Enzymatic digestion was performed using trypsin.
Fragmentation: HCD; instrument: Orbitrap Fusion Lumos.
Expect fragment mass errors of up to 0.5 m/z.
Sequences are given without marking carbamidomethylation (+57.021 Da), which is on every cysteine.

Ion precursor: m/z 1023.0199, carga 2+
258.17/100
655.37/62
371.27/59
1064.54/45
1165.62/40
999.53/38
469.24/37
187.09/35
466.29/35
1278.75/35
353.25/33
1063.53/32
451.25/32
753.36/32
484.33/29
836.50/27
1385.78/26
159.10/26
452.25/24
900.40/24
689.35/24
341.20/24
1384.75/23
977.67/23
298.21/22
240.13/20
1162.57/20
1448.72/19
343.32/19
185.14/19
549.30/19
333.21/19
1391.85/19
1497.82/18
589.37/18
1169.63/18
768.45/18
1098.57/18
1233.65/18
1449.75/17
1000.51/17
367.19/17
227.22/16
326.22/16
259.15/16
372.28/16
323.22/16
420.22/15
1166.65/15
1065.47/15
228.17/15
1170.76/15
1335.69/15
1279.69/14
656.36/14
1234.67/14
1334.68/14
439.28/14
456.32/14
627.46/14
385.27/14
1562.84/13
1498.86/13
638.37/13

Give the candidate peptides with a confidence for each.
SVALLLNTAVYFGM[Oxidation]ESDAK (99%)

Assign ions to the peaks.
258.17	b3
371.27	b4
187.09	b2
466.29	b5-H2O
353.25	b4-H2O
1063.53	y9
753.36	y7
484.33	b5
159.10	a2
900.40	y8
240.13	b3-H2O
1162.57	y10
1448.72	y13
343.32	a4
549.30	y5
333.21	y3
1233.65	y11
1449.75	y13 iso1
372.28	b4 iso1
420.22	y4
1335.69	y12 iso1
1234.67	y11 iso1
1334.68	y12
456.32	a5

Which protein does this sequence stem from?
RNA-editing substrate-binding complex 6 protein domain-containing protein (Tb05.26K5.120, Q57ZX7), residues 108 to 126.

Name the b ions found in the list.
b2, b3, b4 and b5.

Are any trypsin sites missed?
No, none.

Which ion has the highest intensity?
m/z 258.17 is due to b3, that is, the first 3 residues (SVA), charge 1+.